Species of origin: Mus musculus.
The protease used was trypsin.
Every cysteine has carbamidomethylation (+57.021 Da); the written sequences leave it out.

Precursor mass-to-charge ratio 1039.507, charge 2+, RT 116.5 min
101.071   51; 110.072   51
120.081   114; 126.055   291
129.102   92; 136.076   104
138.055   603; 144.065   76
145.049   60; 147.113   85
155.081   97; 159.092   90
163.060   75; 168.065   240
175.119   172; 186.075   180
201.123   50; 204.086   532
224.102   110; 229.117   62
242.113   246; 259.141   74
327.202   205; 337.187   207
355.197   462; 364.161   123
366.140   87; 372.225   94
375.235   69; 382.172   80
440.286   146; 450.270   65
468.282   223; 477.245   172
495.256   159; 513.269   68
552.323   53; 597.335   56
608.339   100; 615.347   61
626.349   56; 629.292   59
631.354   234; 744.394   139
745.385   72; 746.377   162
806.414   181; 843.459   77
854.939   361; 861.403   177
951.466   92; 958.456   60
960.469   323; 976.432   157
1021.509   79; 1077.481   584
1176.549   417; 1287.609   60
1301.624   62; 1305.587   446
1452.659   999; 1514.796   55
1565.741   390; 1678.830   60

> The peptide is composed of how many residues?
19 residues in total.

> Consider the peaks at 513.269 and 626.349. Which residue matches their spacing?
Observed difference: 113.080. Matching residue: leucine or isoleucine (L/I). Residue mass: 113.084.

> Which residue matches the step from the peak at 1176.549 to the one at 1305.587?
A gap of 129.038 fits glutamate (E), residue mass 129.043.

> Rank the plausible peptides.
SAPGSLIFEVTDDDQQSLR, probability 99%

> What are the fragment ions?
175.119: y1, 375.235: y3, 631.354: y5, 746.377: y6, 861.403: y7, 976.432: y8, 1077.481: y9, 1176.549: y10, 1305.587: y11, 1452.659: y12, 1565.741: y13, 1678.830: y14, 960.469: y17(2+), 513.269: b6, 626.349: b7, 951.466: y17-H2O(2+), 382.172: b5-H2O, 495.256: b6-H2O, 608.339: b7-H2O, 155.081: internal-PG, 201.123: internal-SL, 224.102: internal-PGS-H2O, 229.117: internal-EV, 242.113: internal-PGS, 355.197: internal-PGSL, 468.282: internal-PGSLI, 615.347: internal-PGSLIF, 101.071: imm(Q), 120.081: imm(F)